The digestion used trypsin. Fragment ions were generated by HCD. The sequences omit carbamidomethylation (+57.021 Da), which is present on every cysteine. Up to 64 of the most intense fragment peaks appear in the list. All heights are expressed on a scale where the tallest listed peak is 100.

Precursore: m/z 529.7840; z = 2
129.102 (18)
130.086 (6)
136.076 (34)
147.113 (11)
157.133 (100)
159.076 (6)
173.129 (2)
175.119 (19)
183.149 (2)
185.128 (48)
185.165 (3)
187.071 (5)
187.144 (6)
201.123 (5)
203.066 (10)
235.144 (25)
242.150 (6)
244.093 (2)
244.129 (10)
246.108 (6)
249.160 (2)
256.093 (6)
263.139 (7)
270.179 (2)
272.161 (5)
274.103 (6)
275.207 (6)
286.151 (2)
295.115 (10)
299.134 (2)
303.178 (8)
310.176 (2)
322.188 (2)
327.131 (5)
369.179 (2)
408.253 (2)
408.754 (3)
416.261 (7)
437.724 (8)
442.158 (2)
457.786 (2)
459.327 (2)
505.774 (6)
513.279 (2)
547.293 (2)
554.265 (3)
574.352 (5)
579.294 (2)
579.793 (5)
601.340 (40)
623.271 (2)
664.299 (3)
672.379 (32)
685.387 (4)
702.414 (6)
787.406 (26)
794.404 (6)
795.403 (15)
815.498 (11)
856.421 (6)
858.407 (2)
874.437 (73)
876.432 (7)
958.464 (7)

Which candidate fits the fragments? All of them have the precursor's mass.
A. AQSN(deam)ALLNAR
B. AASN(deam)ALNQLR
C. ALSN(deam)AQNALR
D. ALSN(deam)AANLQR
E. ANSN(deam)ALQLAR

D
Matching the b and y ions to the spectrum gives 1 for A, 2 for B, 8 for C, 10 for D and 1 for E.

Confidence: confident, 99%
Fragment ions: y1 175.119; y2 303.178; y3 416.261; y5 601.340; y6 672.379; y7 787.406; y8 874.437; y8 2+ 437.724; b2 185.128; b3 272.161; y2-NH3 286.151; y4-NH3 513.279; y8-H2O 856.421; b4-H2O 369.179; a2 157.133; N(deam)A-CO internal 159.076; LS-CO internal 173.129; N(deam)A internal 187.071; LS internal 201.123; SN(deam) internal 203.066; LQ internal 242.150; SN(deam)A-H2O internal 256.093; SN(deam)A internal 274.103